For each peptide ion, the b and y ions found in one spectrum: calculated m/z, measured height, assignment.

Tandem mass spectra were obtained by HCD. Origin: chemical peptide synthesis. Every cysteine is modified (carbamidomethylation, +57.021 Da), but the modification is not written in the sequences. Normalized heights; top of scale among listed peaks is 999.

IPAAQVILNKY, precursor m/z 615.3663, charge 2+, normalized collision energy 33
182.081		100 [y1+]
211.144		230 [b2+]
282.181		110 [b3+]
310.176		300 [y2+]
353.218		80 [b4+]
424.219		220 [y3+]
439.261		70 [y7++]
481.277		150 [b5+]
537.303		240 [y4+]
558.824		999 [y10++]
580.345		769 [b6+]
650.387		220 [y5+]
693.429		470 [b7+]
749.456		170 [y6+]
806.513		80 [b8+]
877.514		110 [y7+]
920.556		50 [b9+]
948.551		250 [y8+]
1019.588		290 [y9+]
1116.641		160 [y10+]

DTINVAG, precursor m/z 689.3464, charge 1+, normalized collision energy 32
217.082		448 [b2+]
330.166		375 [b3+]
360.188		73 [y4+]
444.209		999 [b4+]
543.277		708 [b5+]
614.314		73 [b6+]

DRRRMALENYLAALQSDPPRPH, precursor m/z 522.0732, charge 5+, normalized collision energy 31
137.082		30 [y3+++]
156.077		160 [y1+]
253.130		90 [y2+]
302.172		380 [y5++]
343.519		30 [b8+++]
349.517		20 [y9+++]
381.533		170 [b9+++]
403.201		20 [y7++]
409.231		30 [y3+]
435.888		140 [b10+++]
467.230		60 [y8++]
473.582		50 [b11+++]
497.261		80 [b12+++]
506.283		190 [y4+]
514.775		60 [b8++]
520.940		30 [b13+++]
523.773		70 [y9++]
559.291		40 [y10++]
571.796		519 [b9++]
594.810		90 [y11++]
603.336		999 [y5+]
630.332		170 [b16+++]
631.327		90 [y17+++]
651.352		10 [y12++]
653.328		460 [b10++]
709.870		90 [b11++]
718.363		50 [y6+]
745.388		90 [b12++]
780.907		70 [b13++]
805.395		130 [y7+]
933.454		40 [y8+]

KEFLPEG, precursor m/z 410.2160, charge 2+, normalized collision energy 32
205.082		30 [y2+]
258.145		250 [b2+]
302.135		240 [y3+]
405.213		130 [b3+]
518.297		999 [b4+]
615.350		50 [b5+]
744.393		20 [b6+]

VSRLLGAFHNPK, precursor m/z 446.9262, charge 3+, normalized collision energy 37
147.113		486 [y1+]
228.650		28 [b4++]
244.166		999 [y2+]
248.137		250 [y4++]
321.672		125 [y5++]
343.209		666 [b3+]
358.208		583 [y3+]
442.243		83 [y8++]
456.293		305 [b4+]
491.285		55 [b9++]
495.267		486 [y4+]
548.307		111 [b10++]
569.377		153 [b5+]
620.352		208 [y11++]
626.398		819 [b6+]
642.336		222 [y5+]
697.436		666 [b7+]
713.373		55 [y6+]
770.394		222 [y7+]
844.504		680 [b8+]

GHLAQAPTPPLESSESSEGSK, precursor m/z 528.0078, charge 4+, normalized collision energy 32
147.113		170 [y1+]
195.088		383 [b2+]
234.145		64 [y2+]
254.137		42 [b5++]
289.656		42 [b6++]
291.166		276 [y3+]
297.640		64 [y6++]
308.172		255 [b3+]
338.182		42 [b7++]
379.209		191 [b4+]
388.706		64 [b8++]
405.677		21 [y8++]
420.209		191 [y4+]
437.233		213 [b9++]
485.759		64 [b10++]
542.301		42 [b11++]
578.305		829 [b6+]
594.273		999 [y6+]
606.822		42 [b12++]
618.783		64 [y12++]
667.310		446 [y13++]
675.357		21 [b7+]
723.316		361 [y7+]
758.376		128 [b15++]
776.405		170 [b8+]
810.348		149 [y8+]
873.458		21 [b9+]
897.380		128 [y9+]

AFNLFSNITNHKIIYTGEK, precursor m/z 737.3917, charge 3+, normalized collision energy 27
147.113		10 [y1+]
219.113		150 [b2+]
333.156		290 [b3+]
434.225		40 [y4+]
446.240		80 [b4+]
544.809		10 [y9++]
597.288		50 [y5+]
601.830		20 [y10++]
652.354		80 [y11++]
708.896		40 [y12++]
710.372		40 [y6+]
765.917		130 [y13++]
809.433		629 [y14++]
823.456		50 [y7+]
882.968		999 [y15++]
939.499		360 [b16++]
996.531		569 [y17++]
1088.610		20 [y9+]
1202.653		20 [y10+]
1303.700		40 [y11+]

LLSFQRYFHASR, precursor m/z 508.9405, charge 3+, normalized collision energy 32
175.119		40 [y1+]
227.175		50 [b2+]
235.627		20 [y4++]
333.188		30 [y3+]
468.744		20 [y7++]
470.247		30 [y4+]
532.773		40 [y8++]
606.307		100 [y9++]
617.315		20 [y5+]
649.823		999 [y10++]
706.365		330 [y11++]
780.379		20 [y6+]

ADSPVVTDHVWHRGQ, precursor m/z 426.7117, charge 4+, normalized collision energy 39
147.076		30 [y1+]
187.071		220 [b2+]
204.098		20 [y2+]
249.133		20 [y4++]
274.103		60 [b3+]
342.172		10 [y5++]
360.199		170 [y3+]
371.156		30 [b4+]
391.706		20 [y6++]
460.236		170 [y7++]
470.225		20 [b5+]
497.258		430 [y4+]
517.749		60 [y8++]
568.273		140 [y9++]
617.807		120 [y10++]
667.342		70 [y11++]
683.337		999 [y5+]
782.406		380 [y6+]
919.465		140 [y7+]
1034.491		50 [y8+]
1135.539		60 [y9+]
1234.608		10 [y10+]